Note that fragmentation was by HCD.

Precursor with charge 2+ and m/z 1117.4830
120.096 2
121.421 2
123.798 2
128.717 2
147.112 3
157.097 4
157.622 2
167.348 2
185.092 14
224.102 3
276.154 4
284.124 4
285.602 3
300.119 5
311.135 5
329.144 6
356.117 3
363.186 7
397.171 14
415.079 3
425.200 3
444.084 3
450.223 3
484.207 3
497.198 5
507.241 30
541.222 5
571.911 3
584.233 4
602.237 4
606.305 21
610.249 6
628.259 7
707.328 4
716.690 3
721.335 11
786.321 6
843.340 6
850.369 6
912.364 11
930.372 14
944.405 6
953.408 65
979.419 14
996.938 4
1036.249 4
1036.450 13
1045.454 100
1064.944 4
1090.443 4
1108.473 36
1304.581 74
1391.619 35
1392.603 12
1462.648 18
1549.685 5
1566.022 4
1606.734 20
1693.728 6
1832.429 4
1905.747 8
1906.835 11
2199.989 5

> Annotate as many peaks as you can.
147.112 y1 +K
276.154 y2 +E
363.186 y3 +S
450.223 y4 +S
507.241 y5 +G
606.305 y6 +V
721.335 y7 +D
850.369 y8 +E
979.419 y9 +E
1108.473 y10 +E
1304.581 y12 +PV
1391.619 y13 +S
1462.648 y14 +A
1549.685 y15 +S
1606.734 y16 +G
1693.728 y17 +S
953.408 y19++ +PD
996.938 y20++ +S
1045.454 y21++ +P
329.144 b4
541.222 b6 +PD
628.259 b7 +S
843.340 b10 +GSA
930.372 b11 +S
1090.443 y10-H2O
944.405 y19-H2O++
1036.450 y21-H2O++
224.102 b3-H2O
311.135 b4-H2O
610.249 b7-H2O
912.364 b11-H2O
157.097 VG internal
185.092 SP internal
300.119 SPD internal
397.171 PSPD internal

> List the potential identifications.
1. GSPSPDSGSASPVEEEDVGSSEK (99%)

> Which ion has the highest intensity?
You are looking at y21++ at m/z 1045.454, which corresponds to the last 21 residues (PSPDSGSASPVEEEDVGSSEK), charge 2+.

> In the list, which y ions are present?
y1, y2, y3, y4, y5, y6, y7, y8, y9, y10, y12, y13, y14, y15, y16, y17, y19, y20 and y21.

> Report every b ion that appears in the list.
b4, b6, b7, b10 and b11.